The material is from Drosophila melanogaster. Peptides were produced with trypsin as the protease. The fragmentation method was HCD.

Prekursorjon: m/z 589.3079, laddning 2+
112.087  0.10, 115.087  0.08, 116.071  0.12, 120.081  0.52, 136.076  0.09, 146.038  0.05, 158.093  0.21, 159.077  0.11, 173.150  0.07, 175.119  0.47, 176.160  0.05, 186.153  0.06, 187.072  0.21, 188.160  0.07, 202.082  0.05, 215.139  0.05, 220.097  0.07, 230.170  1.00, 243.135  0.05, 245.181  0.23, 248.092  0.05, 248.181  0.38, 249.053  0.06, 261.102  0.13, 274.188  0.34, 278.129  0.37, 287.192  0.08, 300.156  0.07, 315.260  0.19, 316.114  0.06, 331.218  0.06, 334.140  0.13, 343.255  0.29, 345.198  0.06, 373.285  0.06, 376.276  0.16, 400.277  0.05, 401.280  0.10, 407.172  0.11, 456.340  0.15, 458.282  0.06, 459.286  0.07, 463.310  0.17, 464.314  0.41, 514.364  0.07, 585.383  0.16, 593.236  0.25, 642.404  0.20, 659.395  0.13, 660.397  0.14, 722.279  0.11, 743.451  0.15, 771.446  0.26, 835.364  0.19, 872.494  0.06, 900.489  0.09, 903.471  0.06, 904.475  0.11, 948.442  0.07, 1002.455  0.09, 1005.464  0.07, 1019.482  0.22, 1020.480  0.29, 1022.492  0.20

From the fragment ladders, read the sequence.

Charge 2+ and m/z 589.3079 put the neutral mass of the precursor at 1176.601 Da.

y ladder (C-terminus first), start = water + proton (19.018):
y1 175.119: +156.101 = R
y2 278.129: +103.010 = C
y3 407.172: +129.043 = E
y? 593.236: +186.064 = a gap (could be W, or A + D, or E + G, in either order)
y? 722.279: +129.043 = E
y? 835.364: +113.085 = L/I
Gap between the last y ion and the whole peptide (MH+): 342.24 = L/I with the terminal +229.16

With a proton (1.007) as the starting point, the b ladder from the N-terminus reads:
b1 343.255: +342.248 = L/I with the terminal +229.16
b2 456.340: +113.085 = L/I
b3 585.383: +129.043 = E
b4 642.404: +57.021 = G
b5 771.446: +129.042 = E
b6 900.489: +129.043 = E
What remains between the final b ion and the whole peptide (MH+, less water)? 259.11 = a gap (could be C(+57.02) + V, or M + Q, in either order)

The spectrum is assigned to [TMT6plex]-LLEGEECR, calculated mass 1176.601 Da. The mass differences alone cannot distinguish L from I.

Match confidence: 99%
Assignments:
| m/z | ion |
|---|---|
| 175.119 | y1 |
| 278.129 | y2 |
| 407.172 | y3 |
| 593.236 | y5 |
| 722.279 | y6 |
| 835.364 | y7 |
| 343.255 | b1 |
| 456.340 | b2 |
| 585.383 | b3 |
| 642.404 | b4 |
| 771.446 | b5 |
| 900.489 | b6 |
| 158.093 | y1-NH3 |
| 261.102 | y2-NH3 |
| 315.260 | a1 |
| 743.451 | a5 |
| 872.494 | a6 |
| 300.156 | int(LEG) |
| 316.114 | int(EGE) |
| 112.087 | imm(R-NH3) |
| 230.170 | intact tag |